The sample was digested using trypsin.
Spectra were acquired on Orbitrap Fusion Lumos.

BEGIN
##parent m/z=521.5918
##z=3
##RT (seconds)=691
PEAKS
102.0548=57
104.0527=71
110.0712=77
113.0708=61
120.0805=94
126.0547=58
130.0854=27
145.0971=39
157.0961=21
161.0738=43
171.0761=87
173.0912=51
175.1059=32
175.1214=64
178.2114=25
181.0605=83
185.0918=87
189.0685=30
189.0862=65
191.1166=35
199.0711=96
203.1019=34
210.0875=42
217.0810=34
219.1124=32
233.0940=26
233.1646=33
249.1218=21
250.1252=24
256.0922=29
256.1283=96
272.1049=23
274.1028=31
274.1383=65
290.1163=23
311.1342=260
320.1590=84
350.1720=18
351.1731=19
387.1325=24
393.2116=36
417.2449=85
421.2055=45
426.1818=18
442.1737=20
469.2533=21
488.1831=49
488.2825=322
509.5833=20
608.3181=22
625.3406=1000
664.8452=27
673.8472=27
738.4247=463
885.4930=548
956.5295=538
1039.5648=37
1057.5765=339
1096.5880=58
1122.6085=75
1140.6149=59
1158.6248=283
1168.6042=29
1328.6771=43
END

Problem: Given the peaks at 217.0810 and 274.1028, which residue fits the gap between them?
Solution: The residue matching the gap of 57.0218 is glycine (G), residue mass 57.0215.

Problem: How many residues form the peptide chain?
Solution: It contains 14 residues.

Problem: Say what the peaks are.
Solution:
a1	102.0548
imm. M	104.0527
imm. H	110.0712
imm. F	120.0805
TA-CO internal	145.0971
GM-CO internal	161.0738
TA internal	173.0912
TT-CO internal	175.1059
y1	175.1214
TT-H2O internal	185.0918
GM internal	189.0685
a2	189.0862
AF-CO internal	191.1166
b2-H2O	199.0711
TT internal	203.1019
b2	217.0810
AF internal	219.1124
MT internal	233.0940
b3-H2O	256.0922
TTA-H2O internal	256.1283
GMT-H2O internal	272.1049
b3	274.1028
TTA internal	274.1383
GMT internal	290.1163
TAF internal	320.1590
b4-H2O	387.1325
y3	417.2449
TTAF internal	421.2055
AFIH internal	469.2533
b5-H2O	488.1831
y4	488.2825
y5-NH3	608.3181
y5	625.3406
y12-H2O²⁺	664.8452
y12²⁺	673.8472
y6	738.4247
y7	885.4930
y8	956.5295
y9-H2O	1039.5648
y9	1057.5765
y10-H2O	1140.6149
y10	1158.6248
y12-H2O	1328.6771

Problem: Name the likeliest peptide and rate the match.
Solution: ESGMTTAFIHALER
Match probability: 0.99
Next best: none close

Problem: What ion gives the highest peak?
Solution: m/z 625.3406 is y5: the last 5 residues (HALER), charge 1+.